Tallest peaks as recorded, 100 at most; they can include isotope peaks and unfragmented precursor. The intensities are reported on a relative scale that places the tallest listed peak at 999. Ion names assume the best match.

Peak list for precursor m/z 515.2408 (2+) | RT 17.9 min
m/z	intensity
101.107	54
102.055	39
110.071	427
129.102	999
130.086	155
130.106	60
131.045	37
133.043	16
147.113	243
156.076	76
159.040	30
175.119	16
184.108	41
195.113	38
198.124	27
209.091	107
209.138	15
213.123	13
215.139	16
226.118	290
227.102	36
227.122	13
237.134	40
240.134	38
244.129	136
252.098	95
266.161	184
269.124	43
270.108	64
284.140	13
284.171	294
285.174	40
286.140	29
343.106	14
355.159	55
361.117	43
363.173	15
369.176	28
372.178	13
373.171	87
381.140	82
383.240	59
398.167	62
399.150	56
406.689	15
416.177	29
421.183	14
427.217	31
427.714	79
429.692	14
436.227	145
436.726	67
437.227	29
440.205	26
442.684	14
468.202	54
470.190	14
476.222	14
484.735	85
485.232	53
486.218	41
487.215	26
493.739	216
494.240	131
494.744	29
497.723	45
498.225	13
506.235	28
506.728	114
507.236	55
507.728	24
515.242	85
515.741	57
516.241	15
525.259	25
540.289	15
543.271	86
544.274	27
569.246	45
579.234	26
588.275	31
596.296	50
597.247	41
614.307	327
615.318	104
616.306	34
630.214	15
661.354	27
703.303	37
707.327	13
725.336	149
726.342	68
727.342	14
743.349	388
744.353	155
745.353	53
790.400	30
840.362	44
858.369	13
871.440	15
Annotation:
mz,ion
147.113,y1
284.171,y2
383.240,y3
543.271,y4
614.307,y5
743.349,y6
372.178,y6^2
871.440,y7
436.227,y7^2
159.040,b1
416.177,b3
487.215,b4
129.102,y1-H2O
130.086,y1-NH3
266.161,y2-H2O
525.259,y4-H2O
725.336,y6-H2O
363.173,y6-H2O^2
427.217,y7-H2O^2
427.714,y7-NH3^2
269.124,b2-H2O
270.108,b2-NH3
398.167,b3-H2O
399.150,b3-NH3
470.190,b4-NH3
630.214,b5-NH3
131.045,a1
506.235,parent-H2O^2
506.728,parent-NH3^2
515.242,parent^2
209.138,int. VH-CO
237.134,int. VH
343.106,int. EAC(cam)-H2O
361.117,int. EAC(cam)
468.202,int. AC(cam)VH
101.107,imm(K)
102.055,imm(E)
110.071,imm(H)
133.043,imm(C(cam))
130.106,y1-H2O 13C
285.174,y2 13C
436.726,y7^2 13C
437.227,y7^2 13C2
515.741,parent^2 13C
516.241,parent^2 13C2
544.274,y4 13C
726.342,y6-H2O 13C
727.342,y6-H2O 13C2
744.353,y6 13C
745.353,y6 13C2
Candidates, best first:
1) (carb)-DKEAC(cam)VHK, firm
Molecular formula: C41H68N14O15S; Calculated mass: 1028.4709 Da; Precursor mass error: -3.8 ppm; Bonds covered: 7 of 7; Protein match: Serotransferrin (TF, P02787); Organism: Homo sapiens; Neutral mass: 1028.467 Da

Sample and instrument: Sampled organism(s): Homo sapiens. For digestion, trypsin was used. The data were collected using HCD fragmentation.